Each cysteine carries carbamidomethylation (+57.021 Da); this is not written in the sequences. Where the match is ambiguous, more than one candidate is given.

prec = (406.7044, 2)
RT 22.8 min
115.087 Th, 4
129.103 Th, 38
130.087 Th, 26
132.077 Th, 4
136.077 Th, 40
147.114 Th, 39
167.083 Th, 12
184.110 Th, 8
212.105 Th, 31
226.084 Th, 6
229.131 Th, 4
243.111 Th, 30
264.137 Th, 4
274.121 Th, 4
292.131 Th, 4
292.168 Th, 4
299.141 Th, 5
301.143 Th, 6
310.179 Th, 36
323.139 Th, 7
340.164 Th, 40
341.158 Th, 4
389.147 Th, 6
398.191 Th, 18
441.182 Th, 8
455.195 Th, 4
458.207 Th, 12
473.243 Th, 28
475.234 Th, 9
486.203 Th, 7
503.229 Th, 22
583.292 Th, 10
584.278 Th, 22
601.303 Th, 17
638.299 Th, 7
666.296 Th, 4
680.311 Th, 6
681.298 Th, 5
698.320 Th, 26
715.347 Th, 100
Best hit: PNQYYK, confident
Elemental formula: C38H53N9O11 | Explained intensity: 87% | Bonds covered: 5 of 5 | Source protein: Lysine--tRNA ligase (KARS1, Q15046) | Location: 73-78 | Protein's organism: Homo sapiens | Order taken from the database: none
Peak assignments: y1-H2O 129.10, y1-NH3 130.09, immonium Y 136.08, y1 147.11, a2 184.11, b2 212.11, internal NQ 243.11, internal QY-CO 264.14, internal QY 292.13, y2-H2O 292.17, y2 310.18, b3-NH3 323.14, b3 340.16, p-NH3²⁺ 398.19, internal QYY 455.20, y3 473.24, a4 475.23, b4-NH3 486.20, b4 503.23, y4-H2O 583.29, y4-NH3 584.28, y4 601.30, a5 638.30, b5 666.30, y5-NH3 698.32, y5 715.35

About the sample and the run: Species sampled: Homo sapiens. The experiment used HCD for fragmentation.